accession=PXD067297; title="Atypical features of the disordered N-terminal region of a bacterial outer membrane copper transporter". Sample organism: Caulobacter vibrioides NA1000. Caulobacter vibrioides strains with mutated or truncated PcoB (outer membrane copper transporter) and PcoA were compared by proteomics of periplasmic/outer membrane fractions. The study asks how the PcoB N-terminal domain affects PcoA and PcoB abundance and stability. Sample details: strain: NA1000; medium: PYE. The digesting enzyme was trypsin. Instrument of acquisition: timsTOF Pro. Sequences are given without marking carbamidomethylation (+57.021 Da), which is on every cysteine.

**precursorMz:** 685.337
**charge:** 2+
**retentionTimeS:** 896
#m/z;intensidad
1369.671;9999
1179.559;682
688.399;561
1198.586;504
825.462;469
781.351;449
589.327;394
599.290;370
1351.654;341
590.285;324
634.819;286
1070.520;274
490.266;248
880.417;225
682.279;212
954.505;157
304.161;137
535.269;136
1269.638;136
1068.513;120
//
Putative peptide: TAQDEHVVSVER
Confidence: confident
Modified residues: none | Formula: C56H92N18O22 | Share of listed intensity explained: 91% | Bond coverage: 9 of 11 | From protein: DNA gyrase subunit A (gyrA, A0A0H3C8L4) | Protein positions: 888-899 | Order taken from the database: S9-V10, E11-R12
Peak annotations:
  304.161 y2
  490.266 y4
  535.269 y9^2
  589.327 y5
  590.285 y10-H2O^2
  599.290 y10^2
  634.819 y11^2
  682.279 b6
  688.399 y6
  781.351 b7
  825.462 y7
  880.417 b8
  954.505 y8
  1179.559 y10-H2O
  1369.671 precursor